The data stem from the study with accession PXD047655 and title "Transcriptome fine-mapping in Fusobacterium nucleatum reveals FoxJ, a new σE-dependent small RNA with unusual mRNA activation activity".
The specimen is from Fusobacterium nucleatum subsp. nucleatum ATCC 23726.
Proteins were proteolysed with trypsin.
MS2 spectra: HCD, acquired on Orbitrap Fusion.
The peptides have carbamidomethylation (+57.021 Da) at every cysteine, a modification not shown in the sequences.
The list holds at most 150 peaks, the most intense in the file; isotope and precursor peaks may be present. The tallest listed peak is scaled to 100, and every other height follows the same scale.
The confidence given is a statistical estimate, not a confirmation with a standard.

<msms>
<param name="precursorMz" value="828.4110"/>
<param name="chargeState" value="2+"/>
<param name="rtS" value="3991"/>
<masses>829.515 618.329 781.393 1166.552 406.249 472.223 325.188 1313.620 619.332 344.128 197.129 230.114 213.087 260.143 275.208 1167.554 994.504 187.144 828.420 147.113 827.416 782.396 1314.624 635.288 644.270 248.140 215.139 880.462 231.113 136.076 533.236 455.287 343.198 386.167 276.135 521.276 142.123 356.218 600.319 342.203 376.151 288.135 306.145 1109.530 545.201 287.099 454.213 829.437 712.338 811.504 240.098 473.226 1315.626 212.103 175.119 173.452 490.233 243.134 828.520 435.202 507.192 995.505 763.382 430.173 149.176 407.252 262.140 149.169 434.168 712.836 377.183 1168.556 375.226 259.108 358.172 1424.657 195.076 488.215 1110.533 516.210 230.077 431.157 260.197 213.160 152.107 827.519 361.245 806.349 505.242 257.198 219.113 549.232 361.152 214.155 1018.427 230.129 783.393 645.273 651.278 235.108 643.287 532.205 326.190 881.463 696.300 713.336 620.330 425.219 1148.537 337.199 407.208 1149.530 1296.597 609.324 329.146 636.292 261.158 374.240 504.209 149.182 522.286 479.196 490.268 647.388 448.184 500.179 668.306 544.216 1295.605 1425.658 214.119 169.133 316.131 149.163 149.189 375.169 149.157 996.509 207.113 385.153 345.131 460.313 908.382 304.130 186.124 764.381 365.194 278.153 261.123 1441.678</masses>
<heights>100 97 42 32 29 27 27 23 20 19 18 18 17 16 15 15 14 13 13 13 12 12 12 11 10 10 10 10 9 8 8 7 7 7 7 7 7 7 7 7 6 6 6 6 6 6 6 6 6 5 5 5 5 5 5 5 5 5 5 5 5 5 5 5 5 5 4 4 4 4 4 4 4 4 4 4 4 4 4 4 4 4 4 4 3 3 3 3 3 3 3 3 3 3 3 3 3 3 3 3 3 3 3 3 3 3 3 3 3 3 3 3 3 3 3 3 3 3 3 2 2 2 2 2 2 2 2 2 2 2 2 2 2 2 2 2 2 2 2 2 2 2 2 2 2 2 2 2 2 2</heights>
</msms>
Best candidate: LTQFGDNVYPDMKK
Match probability: 0.99
Modifications: none
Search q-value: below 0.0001
Source protein: Peptidase, S41 family (ctpA, D5RD53)
Location: 221-234
Measured neutral mass: 1654.807 Da
Fragment matches: 147.11 is y1 +K | 275.21 is y2 +K | 406.25 is y3 +M | 521.28 is y4 +D | 618.33 is y5 +P | 781.39 is y6 +Y | 880.46 is y7 +V | 994.50 is y8 +N | 1109.53 is y9 +D | 1166.55 is y10 +G | 1313.62 is y11 +F | 1441.68 is y12 +Q | 215.14 is b2 +LT | 343.20 is b3 +Q | 490.27 is b4 +F | 257.20 is y2-18 | 600.32 is y5-18 | 763.38 is y6-18 | 1148.54 is y10-18 | 1295.61 is y11-18 | 1296.60 is y11-17 | 1424.66 is y12-17 | 712.34 is y12-18^2 | 197.13 is b2-18 | 325.19 is b3-18 | 187.14 is a2 | 186.12 is int(NV-28) | 212.10 is int(TQ-18) | 213.09 is int(PD) | 214.12 is int(NV) | 230.08 is int(DN) | 230.11 is int(TQ) | 248.14 is int(QF-28) | 260.14 is int(MK) | 261.12 is int(YP) | 276.14 is int(QF) | 287.10 is int(GDN) | 329.15 is int(DNV) | 344.13 is int(PDM) | 375.17 is int(DMK) | 376.15 is int(YPD) | 377.18 is int(TQF) | 386.17 is int(GDNV) | 434.17 is int(FGDN) | 448.18 is int(QFGD) | 472.22 is int(PDMK) | 507.19 is int(YPDM) | 136.08 is immonium Y | 326.19 is b3-18 iso1 | 345.13 is int(PDM) iso1 | 407.25 is y3 iso1 | 473.23 is int(PDMK) iso1 | 619.33 is y5 iso1 | 620.33 is y5 iso2 | 712.84 is y12-18^2 iso1 | 713.34 is y12-18^2 iso2 | 764.38 is y6-18 iso1 | 782.40 is y6 iso1 | 783.39 is y6 iso2 | 881.46 is y7 iso1 | 995.51 is y8 iso1 | 996.51 is y8 iso2 | 1110.53 is y9 iso1 | 1149.53 is y10-18 iso1 | 1167.55 is y10 iso1 | 1168.56 is y10 iso2 | 1314.62 is y11 iso1 | 1315.63 is y11 iso2 | 1425.66 is y12-17 iso1